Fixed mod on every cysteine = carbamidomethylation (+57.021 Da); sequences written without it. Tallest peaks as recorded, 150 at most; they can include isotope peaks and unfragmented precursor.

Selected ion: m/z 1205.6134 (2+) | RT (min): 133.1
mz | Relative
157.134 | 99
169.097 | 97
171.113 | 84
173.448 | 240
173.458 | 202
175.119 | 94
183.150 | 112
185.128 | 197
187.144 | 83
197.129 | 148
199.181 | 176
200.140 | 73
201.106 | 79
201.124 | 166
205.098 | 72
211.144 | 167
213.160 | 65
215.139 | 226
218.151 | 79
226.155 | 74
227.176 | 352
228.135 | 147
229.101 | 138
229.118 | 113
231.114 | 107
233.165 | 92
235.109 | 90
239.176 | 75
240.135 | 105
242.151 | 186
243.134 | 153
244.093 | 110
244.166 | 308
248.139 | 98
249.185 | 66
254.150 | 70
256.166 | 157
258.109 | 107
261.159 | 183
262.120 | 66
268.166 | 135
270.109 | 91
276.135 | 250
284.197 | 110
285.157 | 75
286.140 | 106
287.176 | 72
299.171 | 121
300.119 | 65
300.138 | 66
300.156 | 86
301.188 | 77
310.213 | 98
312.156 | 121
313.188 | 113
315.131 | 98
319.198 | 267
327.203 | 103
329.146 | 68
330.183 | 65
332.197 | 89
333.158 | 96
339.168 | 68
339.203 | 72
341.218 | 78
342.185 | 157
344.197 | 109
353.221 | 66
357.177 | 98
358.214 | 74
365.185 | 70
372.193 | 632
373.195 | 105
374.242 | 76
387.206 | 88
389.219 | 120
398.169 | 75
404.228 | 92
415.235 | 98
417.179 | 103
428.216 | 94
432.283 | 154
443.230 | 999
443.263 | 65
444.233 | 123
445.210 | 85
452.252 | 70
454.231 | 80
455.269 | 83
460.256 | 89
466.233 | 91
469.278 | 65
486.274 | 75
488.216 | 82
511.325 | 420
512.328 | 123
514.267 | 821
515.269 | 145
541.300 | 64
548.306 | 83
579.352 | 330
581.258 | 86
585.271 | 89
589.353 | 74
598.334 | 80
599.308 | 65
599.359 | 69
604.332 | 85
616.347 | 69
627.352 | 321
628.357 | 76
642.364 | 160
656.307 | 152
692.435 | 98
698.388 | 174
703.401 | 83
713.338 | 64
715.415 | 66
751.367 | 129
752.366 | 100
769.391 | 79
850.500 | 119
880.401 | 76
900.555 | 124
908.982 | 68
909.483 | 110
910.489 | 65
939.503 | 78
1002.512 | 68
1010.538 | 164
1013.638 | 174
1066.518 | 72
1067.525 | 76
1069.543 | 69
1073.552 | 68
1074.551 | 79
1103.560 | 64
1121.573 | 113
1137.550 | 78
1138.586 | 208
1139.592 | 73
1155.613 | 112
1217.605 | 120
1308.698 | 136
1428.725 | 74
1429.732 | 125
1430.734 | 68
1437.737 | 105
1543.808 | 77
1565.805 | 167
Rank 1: (pyro)-QFLAALAM(ox)GAEGIQCGTIFLTAK (prob. 99%)
Mods: cyclisation to pyroglutamate on the N-terminus and oxidation on M8
Monoisotopic mass: 2409.2072 Da
Mass error: +2.1 ppm
Cleavages seen: 16 of 22
Protein: Putative enoyl-[acyl-carrier-protein] reductase II (fabI, D5RC53)
Residues: 177-199
Organism: Fusobacterium nucleatum
Residues the ladder does not order: Q1-L3, G9-A10, G12-I13, G16-T17, A22-K23
Matched peaks: 443.230 b4, 514.267 b5, 372.193 b3, 579.352 y5, 627.352 b6, 319.198 y3, 1138.586 y10, 698.388 b7, 1565.805 y15, 201.124 y2-NH3, 1010.538 y9, 256.166 int(LAA), 432.283 y4, 515.269 b5 M+1, 1308.698 y12, 444.233 b4 M+1, 299.171 int(GIQ), 850.500 y8, 1121.573 y10-NH3, 909.483 b10-CH4SO, 344.197 a3, 231.114 a2, 258.109 int(GAE), 373.195 b3 M+1, 1437.737 y13, 327.203 int(AALA), 315.131 int(GAEG), 692.435 y6, 415.235 a4, 428.216 int(EGIQ), 332.197 int(FLA), 300.156 int(EGI), 218.151 y2, 301.188 y3-H2O, 374.242 int(IFL), 628.357 b6 M+1, 486.274 a5, 1139.592 y10 M+1, 200.140 y2-H2O, 599.359 a6, 910.489 b10-CH4SO M+1

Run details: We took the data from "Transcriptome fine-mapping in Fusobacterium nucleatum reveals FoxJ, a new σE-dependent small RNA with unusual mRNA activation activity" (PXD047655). The sample originates from Fusobacterium nucleatum subsp. nucleatum ATCC 23726. Sample details: strain: ATCC 23726; material: cells; genome: NZ_CP028109.1. Enzyme used for proteolysis: trypsin. Peptides were fragmented with HCD and the spectra were recorded on Orbitrap Fusion.